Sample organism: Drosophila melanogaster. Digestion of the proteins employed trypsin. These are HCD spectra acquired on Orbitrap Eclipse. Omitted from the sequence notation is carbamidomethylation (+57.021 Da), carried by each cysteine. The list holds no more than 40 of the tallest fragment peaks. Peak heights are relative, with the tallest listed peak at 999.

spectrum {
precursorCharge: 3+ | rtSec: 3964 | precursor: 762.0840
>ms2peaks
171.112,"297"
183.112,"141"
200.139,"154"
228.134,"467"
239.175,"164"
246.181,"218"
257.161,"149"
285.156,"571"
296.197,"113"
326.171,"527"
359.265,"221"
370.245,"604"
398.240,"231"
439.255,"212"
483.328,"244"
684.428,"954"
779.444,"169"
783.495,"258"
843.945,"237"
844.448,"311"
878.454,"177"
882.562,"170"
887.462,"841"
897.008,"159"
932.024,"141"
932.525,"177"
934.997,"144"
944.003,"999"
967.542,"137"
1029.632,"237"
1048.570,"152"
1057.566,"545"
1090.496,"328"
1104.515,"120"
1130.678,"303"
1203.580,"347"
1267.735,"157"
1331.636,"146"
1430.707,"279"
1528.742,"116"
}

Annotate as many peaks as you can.
y2 +VK (246.18), y3 +L (359.27), y6 +PLD (684.43), y7 +V (783.50), y8 +V (882.56), y9 +F (1029.63), y10 +T (1130.68), y11 +H (1267.74), y15(2+) (843.95), y16(2+) +S (887.46), y17(2+) +L (944.00), y20(2+) +GGI (1057.57), b2 +GI (171.11), b3 +G (228.13), b4 +G (285.16), b5 +I (398.24), y16-H2O(2+) (878.45), y17-H2O(2+) (935.00), y20-H2O(2+) (1048.57), a3 (200.14), a4 (257.16), a5 (370.25), int(VVP) (296.20), int(PLD) (326.17), int(PLDL) (439.26), y15(2+) isotope (844.45)

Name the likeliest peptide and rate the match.
GIGGILSCGTTHTFVVPLDLVK
Est. probability: 99%

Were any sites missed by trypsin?
It has none.

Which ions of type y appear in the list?
y2, y3, y6, y7, y8, y9, y10, y11, y15, y16, y17 and y20.

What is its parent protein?
Phosphate carrier protein, mitochondrial (Mpcp2, Q9XZE4), residues 66 to 87.

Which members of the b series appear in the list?
b2, b3, b4 and b5.